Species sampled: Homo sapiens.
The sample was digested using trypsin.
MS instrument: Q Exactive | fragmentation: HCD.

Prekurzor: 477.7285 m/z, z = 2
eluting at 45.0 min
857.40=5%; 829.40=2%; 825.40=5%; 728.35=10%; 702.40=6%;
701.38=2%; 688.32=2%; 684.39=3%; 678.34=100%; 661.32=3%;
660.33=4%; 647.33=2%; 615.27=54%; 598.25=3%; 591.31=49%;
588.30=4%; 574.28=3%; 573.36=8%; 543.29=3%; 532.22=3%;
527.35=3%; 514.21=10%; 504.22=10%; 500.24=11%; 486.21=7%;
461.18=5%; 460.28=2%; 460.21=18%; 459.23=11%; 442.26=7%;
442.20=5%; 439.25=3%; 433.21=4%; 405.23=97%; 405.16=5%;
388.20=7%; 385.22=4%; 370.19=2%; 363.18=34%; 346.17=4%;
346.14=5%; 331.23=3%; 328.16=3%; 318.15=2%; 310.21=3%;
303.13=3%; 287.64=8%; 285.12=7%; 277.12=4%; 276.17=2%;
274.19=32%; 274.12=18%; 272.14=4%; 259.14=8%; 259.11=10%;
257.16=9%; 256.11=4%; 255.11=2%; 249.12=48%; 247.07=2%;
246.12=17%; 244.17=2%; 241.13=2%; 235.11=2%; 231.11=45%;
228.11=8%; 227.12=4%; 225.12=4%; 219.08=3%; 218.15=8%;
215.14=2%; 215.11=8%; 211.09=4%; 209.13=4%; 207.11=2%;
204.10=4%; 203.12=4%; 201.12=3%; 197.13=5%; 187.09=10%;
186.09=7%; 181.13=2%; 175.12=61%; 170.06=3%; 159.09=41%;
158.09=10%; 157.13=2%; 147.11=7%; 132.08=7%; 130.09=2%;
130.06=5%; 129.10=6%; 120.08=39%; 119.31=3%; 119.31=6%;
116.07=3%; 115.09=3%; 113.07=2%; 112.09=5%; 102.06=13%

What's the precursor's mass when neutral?
It is 953.442 Da, since (m/z − 1.00728) × 2 gives that value.

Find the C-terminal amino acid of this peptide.
R = arginine.

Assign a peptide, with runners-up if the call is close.
1) EFSWMVR | 0.99

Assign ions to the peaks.
- y1, 175.12
- y2, 274.19
- y3, 405.23
- y4, 591.31
- y5, 678.34
- y6, 825.40
- b2, 277.12
- y1-NH3, 158.09
- y2-NH3, 257.16
- y3-NH3, 388.20
- y4-NH3, 574.28
- y4-NH3²⁺, 287.64
- y5-H2O, 660.33
- y5-NH3, 661.32
- b2-H2O, 259.11
- b3-H2O, 346.14
- b4-H2O, 532.22
- a1, 102.06
- a2, 249.12
- FS-CO internal, 207.11
- FS internal, 235.11
- SW-CO internal, 246.12
- SW-H2O internal, 256.11
- SW internal, 274.12
- SWMV internal, 504.22
- imm(R-NH3), 112.09
- imm(F), 120.08
- imm(W), 159.09

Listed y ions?
y1, y2, y3, y4, y5 and y6.

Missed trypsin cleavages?
No missed cleavages.

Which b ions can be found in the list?
b2.

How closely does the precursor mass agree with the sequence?
Computed m/z 477.7287, giving -0.5 ppm error.